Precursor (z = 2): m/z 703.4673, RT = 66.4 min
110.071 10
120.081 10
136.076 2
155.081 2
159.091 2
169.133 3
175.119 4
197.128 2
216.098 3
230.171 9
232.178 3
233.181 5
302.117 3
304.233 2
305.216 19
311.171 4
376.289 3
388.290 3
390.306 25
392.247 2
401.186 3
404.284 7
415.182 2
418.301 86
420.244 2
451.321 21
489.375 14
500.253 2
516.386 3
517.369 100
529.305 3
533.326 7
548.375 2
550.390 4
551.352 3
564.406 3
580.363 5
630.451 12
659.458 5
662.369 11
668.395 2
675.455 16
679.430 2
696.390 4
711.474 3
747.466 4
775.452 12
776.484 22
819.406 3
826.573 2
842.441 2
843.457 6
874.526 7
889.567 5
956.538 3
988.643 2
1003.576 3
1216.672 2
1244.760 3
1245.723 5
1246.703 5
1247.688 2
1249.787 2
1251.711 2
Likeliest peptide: [TMTpro]-LVLPVEK[TMTpro] [99%]
PTMs: a TMTpro tag on the N-terminus and a TMTpro tag on K7
Chemical formula: C54[13C]14H118N10[15N]4O16
Theoretical neutral mass: 1404.9201 Da
Error: -0.1 ppm
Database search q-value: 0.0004
Taxon: Homo sapiens
Precursor neutral mass: 1404.920 Da
Peaks accounted for: {"internal-PV-CO": 169.133, "internal-PV": 197.128, "tag ion": 305.216, "a(1)+": 390.306, "b(1)+": 418.301, "y(1)+": 451.321, "a(2)+": 489.375, "b(2)+": 517.369, "y(2)+": 580.363, "b(3)+": 630.451, "y(3)+": 679.430, "y(4)+": 776.484, "b(5)+": 826.573, "y(5)+": 889.567, "y(6)+": 988.643}

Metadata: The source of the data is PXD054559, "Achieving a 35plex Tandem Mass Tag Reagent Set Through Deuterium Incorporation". Sample from Homo sapiens. Sample details: material: cells. Cleavage enzyme: trypsin. Fragmentation: HCD.